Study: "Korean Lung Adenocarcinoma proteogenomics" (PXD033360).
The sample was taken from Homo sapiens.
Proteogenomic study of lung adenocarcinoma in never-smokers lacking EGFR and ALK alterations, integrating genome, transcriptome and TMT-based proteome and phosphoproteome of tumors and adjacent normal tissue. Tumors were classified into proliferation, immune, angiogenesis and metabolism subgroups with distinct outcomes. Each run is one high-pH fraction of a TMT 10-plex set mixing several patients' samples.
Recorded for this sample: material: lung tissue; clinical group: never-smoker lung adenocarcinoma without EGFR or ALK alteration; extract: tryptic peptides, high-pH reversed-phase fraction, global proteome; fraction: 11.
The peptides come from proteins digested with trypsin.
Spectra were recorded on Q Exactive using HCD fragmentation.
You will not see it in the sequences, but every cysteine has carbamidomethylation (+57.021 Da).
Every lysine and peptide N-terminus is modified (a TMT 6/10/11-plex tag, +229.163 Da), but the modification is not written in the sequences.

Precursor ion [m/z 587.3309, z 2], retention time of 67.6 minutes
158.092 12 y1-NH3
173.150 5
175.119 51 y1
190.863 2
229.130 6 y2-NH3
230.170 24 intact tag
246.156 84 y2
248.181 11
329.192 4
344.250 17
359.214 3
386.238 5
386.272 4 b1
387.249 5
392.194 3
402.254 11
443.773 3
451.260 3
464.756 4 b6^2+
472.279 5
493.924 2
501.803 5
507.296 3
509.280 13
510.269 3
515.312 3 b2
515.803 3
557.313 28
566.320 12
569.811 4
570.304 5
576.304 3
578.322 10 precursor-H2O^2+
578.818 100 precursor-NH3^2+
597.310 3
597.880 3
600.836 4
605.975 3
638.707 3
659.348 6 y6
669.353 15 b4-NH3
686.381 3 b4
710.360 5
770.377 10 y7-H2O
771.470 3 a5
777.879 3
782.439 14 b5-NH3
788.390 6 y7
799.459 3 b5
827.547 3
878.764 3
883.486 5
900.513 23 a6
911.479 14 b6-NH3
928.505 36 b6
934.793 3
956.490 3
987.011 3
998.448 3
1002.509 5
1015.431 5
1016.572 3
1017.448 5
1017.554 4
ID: RENGLEAR
Reliability: 95%
Theoretical neutral mass: 1172.6465 Da
Cleavages seen: 6 of 7
From protein: Protein mono-ADP-ribosyltransferase PARP9 (PARP9, Q8IXQ6)
Position in protein: 506-513